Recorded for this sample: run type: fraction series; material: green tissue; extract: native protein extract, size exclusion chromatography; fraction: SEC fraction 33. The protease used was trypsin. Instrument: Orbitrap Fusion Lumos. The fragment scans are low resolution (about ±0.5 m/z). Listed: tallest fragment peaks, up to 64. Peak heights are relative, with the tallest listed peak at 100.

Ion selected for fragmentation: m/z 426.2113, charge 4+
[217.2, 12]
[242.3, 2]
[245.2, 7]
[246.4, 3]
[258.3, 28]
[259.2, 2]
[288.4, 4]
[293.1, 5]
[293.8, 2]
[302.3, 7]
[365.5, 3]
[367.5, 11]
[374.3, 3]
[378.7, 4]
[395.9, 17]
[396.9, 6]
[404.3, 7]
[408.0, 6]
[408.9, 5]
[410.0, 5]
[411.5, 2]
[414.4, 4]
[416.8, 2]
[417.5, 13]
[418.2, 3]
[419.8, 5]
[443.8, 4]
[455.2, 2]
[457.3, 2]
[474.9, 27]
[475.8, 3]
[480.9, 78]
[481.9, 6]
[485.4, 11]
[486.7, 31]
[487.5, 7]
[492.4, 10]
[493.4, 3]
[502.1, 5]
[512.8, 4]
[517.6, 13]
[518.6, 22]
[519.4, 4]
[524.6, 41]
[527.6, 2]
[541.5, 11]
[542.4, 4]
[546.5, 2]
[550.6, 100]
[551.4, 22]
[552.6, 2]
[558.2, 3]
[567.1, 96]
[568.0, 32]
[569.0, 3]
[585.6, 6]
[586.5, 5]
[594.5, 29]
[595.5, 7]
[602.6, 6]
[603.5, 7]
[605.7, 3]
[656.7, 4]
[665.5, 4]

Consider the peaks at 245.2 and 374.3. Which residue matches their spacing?
Peak-to-peak difference 129.1; matches glutamate (E), residue mass 129.0.

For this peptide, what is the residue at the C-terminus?
That is lysine (K).

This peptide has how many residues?
Residue count: 14.

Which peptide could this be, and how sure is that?
* MIETQPTDRDDRPK (95%)

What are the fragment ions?
| m/z | ion |
|---|---|
| 258.3 | y4++ |
| 550.6 | y9++ |
| 367.5 | y9+++ |
| 486.7 | y12+++ |
| 524.6 | y13+++ |
| 245.2 | b2 |
| 374.3 | b3 |
| 603.5 | b5 |
| 594.5 | b10++ |
| 541.5 | y9-H2O++ |
| 217.2 | a2 |

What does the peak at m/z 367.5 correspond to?
The ion y9+++ gives the peak at m/z 367.5; it corresponds to the last 9 residues (PTDRDDRPK), charge 3+.

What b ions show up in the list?
b2, b3, b5 and b10.

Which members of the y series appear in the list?
y4, y9, y12 and y13.

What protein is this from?
Peptidyl-prolyl cis-trans isomerase (SELMODRAFT_229229, D8SU63), residues 205 to 218; number of other genes with the same peptide: 1.